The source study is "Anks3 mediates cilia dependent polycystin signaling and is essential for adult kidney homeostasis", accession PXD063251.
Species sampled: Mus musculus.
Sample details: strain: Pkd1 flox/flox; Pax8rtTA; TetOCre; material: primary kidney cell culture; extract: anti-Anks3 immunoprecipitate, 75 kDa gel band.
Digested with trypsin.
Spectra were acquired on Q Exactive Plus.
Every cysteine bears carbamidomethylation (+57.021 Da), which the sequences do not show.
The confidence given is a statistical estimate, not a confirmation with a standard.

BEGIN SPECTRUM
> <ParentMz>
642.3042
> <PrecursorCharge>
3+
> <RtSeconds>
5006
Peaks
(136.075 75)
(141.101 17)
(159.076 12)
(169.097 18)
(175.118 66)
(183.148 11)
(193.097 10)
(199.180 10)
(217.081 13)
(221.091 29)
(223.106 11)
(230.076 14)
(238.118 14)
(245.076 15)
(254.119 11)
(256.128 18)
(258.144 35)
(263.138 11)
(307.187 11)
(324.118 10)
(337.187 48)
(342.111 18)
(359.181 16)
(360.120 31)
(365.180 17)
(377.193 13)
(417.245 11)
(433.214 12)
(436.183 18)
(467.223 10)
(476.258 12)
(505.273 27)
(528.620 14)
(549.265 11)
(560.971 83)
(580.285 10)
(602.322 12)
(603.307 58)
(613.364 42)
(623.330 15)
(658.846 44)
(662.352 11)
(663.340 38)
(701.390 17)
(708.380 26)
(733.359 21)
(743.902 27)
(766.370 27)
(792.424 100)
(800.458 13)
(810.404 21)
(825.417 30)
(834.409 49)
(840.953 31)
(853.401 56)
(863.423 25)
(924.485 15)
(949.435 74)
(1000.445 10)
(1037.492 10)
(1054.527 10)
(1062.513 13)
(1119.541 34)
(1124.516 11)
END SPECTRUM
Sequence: EPGVPASVSTM[Oxidation]SYGELER 0.90
Modified residues: oxidation on M11; Precursor error: +1.2 ppm; Bond coverage: 6 of 17; Taxon: Mus musculus; Neutral mass: 1923.891 Da
Annotation: Imm-Y at 136.08, y1 at 175.12, a3 at 256.13, internal ASV at 258.14, b4-H2O at 365.18, y3 at 417.25, y5 at 603.31, y6 at 766.37, y7 at 853.40, y8 at 1000.45, y9-CH4SO at 1037.49, y10-CH4SO at 1124.52